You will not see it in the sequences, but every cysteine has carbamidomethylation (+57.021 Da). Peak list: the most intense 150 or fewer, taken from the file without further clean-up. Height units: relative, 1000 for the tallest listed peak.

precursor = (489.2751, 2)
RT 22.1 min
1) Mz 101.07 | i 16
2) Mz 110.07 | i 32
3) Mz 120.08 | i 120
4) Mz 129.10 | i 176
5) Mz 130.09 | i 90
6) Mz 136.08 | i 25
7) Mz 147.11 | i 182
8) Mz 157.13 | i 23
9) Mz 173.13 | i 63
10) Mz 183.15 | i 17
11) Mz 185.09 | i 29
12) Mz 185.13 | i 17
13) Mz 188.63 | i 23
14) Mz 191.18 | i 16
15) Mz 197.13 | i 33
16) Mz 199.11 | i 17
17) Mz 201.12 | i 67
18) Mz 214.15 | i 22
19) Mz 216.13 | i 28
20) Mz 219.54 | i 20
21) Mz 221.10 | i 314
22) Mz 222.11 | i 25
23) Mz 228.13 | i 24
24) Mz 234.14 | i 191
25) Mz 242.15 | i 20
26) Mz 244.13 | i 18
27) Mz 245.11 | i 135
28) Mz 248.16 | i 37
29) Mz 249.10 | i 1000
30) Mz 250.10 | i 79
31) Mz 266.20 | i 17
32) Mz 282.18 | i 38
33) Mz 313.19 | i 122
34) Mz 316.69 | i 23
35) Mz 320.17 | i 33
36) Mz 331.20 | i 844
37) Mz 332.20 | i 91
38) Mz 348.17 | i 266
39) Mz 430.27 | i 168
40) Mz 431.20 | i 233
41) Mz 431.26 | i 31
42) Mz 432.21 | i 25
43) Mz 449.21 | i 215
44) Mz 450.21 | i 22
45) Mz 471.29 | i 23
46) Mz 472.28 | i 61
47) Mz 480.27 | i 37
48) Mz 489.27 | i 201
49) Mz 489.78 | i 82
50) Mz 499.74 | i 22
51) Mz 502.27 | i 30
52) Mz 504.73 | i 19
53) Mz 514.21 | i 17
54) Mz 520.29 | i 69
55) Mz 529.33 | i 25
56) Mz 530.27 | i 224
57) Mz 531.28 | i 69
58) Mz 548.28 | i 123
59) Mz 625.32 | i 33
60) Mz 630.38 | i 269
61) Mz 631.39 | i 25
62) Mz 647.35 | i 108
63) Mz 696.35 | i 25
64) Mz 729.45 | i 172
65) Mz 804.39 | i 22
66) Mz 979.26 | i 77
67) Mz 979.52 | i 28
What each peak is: 147.11 [y1+ +K] | 234.14 [y2+ +S] | 331.20 [y3+ +P] | 430.27 [y4+ +V] | 529.33 [y5+ +V] | 630.38 [y6+ +T] | 729.45 [y7+ +V] | 249.10 [b2+ +(-17.03)-QH] | 348.17 [b3+ +V] | 449.21 [b4+ +T] | 548.28 [b5+ +V] | 647.35 [b6+ +V] | 129.10 [y1-H2O+] | 130.09 [y1-NH3+] | 216.13 [y2-H2O+] | 313.19 [y3-H2O+] | 431.20 [b4-H2O+] | 530.27 [b5-H2O+] | 221.10 [a2+] | 320.17 [a3+] | 520.29 [a5+] | 480.27 [prec-H2O++] | 489.27 [prec++] | 173.13 [VT-CO internal] | 185.09 [PS internal] | 197.13 [VP internal] | 201.12 [VT internal] | 101.07 [imm(Q)] | 110.07 [imm(H)] | 222.11 [a2+ 13C] | 250.10 [b2+ 13C] | 332.20 [y3+ 13C] | 432.21 [b4-H2O+ 13C] | 489.78 [prec++ 13C] | 531.28 [b5-H2O+ 13C]
Top hit: (-17.03)-QHVTVVPSK
Posterior probability: 99%
Runners-up: nothing close
Backbone bonds with an ion: 7 of 8
Source protein: ATP-dependent DNA helicase DDX31 (DDX31, Q9H8H2)
Residues: 483-491
Neutral mass: 976.536 Da
Residues the ladder does not order: Q1-H2

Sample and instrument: In terms of species, the sample is from Homo sapiens. Sample conditions: method: Q Exactive, LC-MS/MS. The protease here was trypsin. The technique used to fragment the peptides was HCD.